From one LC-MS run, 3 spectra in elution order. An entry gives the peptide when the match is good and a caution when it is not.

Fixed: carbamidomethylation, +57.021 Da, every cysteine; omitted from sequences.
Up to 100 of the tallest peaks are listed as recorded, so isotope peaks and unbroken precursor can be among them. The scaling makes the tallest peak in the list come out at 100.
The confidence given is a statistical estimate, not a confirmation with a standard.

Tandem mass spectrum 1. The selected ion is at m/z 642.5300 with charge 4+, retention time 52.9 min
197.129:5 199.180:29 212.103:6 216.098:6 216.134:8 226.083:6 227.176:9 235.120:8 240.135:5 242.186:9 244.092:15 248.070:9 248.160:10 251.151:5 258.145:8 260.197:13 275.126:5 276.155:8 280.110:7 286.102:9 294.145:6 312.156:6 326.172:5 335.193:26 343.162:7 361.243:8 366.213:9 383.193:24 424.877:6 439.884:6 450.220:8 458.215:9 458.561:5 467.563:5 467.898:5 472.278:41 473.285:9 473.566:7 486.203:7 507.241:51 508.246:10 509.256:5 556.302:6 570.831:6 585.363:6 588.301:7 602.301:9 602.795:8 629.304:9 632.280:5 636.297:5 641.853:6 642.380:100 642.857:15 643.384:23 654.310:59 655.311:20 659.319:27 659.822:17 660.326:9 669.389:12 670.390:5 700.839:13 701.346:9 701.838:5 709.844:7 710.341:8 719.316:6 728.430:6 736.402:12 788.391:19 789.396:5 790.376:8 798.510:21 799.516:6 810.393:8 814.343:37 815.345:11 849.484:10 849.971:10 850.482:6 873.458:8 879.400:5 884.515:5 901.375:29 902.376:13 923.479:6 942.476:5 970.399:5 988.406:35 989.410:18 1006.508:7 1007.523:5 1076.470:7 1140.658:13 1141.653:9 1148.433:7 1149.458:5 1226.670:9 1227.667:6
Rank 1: LKDELHHSGWNTCSSCFGDSTK with an M+1 precursor, probability 0.80 / LKDELHHSGWN[+0.9840]TCSSCFGDSTK, probability 0.05
A deamidated peptide is hard to tell from a heavier isotope of the unmodified one.
Protein match: Methanethiol oxidase (SELENBP1, Q13228); Residues: 68-89
Identified fragments for the first candidate: 216.098: internal NT | 235.120: b4-NH3++ | 242.186: b2 | 248.070: internal CS | 248.160: y2 | 251.151: internal LH | 275.126: internal HH | 335.193: y3 | 439.884: b11+++ | 450.220: y4 | 473.566: b12+++ | 507.241: y5 | 508.246: y5 M+1 | 509.256: b9++ | 602.301: b10++ | 636.297: y6-H2O | 654.310: y6 | 655.311: y6 M+1 | 659.319: b11++ | 659.822: b11++ M+1 | 660.326: b11++ M+2 | 700.839: b12-H2O++ | 701.346: b12-H2O++ M+1 | 709.844: b12++ | 710.341: b12++ M+1 | 736.402: b6 | 814.343: y7 | 815.345: y7 M+1 | 873.458: b7 | 901.375: y8 | 902.376: y8 M+1 | 942.476: b8-H2O | 970.399: y9-H2O | 988.406: y9 | 989.410: y9 M+1 | 1148.433: y10

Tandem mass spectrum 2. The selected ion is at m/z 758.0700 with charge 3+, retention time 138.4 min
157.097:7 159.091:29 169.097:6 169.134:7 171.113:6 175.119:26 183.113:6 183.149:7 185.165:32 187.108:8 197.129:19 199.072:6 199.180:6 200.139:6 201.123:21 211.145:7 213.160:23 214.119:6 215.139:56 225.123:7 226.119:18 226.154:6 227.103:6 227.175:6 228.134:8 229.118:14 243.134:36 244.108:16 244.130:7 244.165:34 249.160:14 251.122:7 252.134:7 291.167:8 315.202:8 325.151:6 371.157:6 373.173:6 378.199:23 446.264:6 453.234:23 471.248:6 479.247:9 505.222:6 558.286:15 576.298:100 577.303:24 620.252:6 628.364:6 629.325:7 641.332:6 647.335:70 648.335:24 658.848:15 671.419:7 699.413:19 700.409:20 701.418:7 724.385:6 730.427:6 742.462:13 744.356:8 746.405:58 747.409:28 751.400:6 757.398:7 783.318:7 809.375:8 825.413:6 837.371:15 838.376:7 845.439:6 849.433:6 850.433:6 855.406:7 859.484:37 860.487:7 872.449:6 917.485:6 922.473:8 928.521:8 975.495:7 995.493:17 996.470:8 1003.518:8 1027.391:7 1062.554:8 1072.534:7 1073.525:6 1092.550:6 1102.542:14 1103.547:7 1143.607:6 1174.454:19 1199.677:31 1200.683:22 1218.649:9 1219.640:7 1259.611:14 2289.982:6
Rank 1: ELLDVVDKN[+0.9840]ESAVIVAPTSSGK, probability 0.85
PTMs: deamidation on N9; Precursor mass error: +1.6 ppm; Intensity explained: 40%
Identified fragments: 187.108: y2-NH3 | 215.139: a2 | 225.123: b2-H2O | 243.134: b2 | 291.167: y3 | 373.173: internal KN[+0.9840]E | 378.199: y4 | 453.234: b4-H2O | 471.248: b4 | 479.247: y5 | 558.286: y6-H2O | 576.298: y6 | 577.303: y6 M+1 | 629.325: y7-H2O | 647.335: y7 | 648.335: y7 M+1 | 746.405: y8 | 747.409: y8 M+1 | 859.484: y9 | 860.487: y9 M+1

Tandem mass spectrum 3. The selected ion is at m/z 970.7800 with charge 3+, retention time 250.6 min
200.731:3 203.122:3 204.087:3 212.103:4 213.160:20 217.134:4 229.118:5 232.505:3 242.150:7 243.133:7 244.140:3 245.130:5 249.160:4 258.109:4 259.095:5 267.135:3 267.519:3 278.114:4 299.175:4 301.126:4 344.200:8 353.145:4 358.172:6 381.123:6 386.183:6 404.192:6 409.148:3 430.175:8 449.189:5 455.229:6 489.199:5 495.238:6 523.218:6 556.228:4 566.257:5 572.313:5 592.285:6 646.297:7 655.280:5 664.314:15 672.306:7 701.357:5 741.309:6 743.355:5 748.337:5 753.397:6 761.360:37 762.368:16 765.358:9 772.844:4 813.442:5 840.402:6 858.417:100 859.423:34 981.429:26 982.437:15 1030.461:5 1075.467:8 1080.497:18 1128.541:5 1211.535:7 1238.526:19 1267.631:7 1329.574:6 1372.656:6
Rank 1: VLMVEEPSMN[+0.9840]LEWLYGCPPPYHTF, probability 0.60 / VLMVEEPSMNLEWLYGCPPPYHTF with an M+1 precursor, probability 0.30
A deamidated peptide is hard to tell from a heavier isotope of the unmodified one.
Protein match: Cytochrome c oxidase subunit 1 (MT-CO1, P00395); Residues: 482-505
Identified fragments for the first candidate: 213.160: b2 | 229.118: internal VE | 243.133: internal LE | 245.130: internal LM | 259.095: internal EE | 267.135: y2 | 344.200: b3 | 381.123: internal YGC | 386.183: y3-H2O | 404.192: y3 | 455.229: internal PPPY | 489.199: internal MVEE | 495.238: internal PPYH | 572.313: b5 | 592.285: internal PPPYH | 646.297: y5-H2O | 664.314: y5 | 701.357: b6 | 743.355: y6-H2O | 761.360: y6 | 762.368: y6 M+1 | 840.402: y7-H2O | 858.417: y7 | 859.423: y7 M+1 | 1075.467: y9 | 1238.526: y10

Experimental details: Organism: Homo sapiens. Sample details: material: colon mucosa biopsy (sigmoid); clinical group: healthy control; method: nanoLC C18, Q Exactive Plus, positive DDA, label-free. Fragmentation | HCD.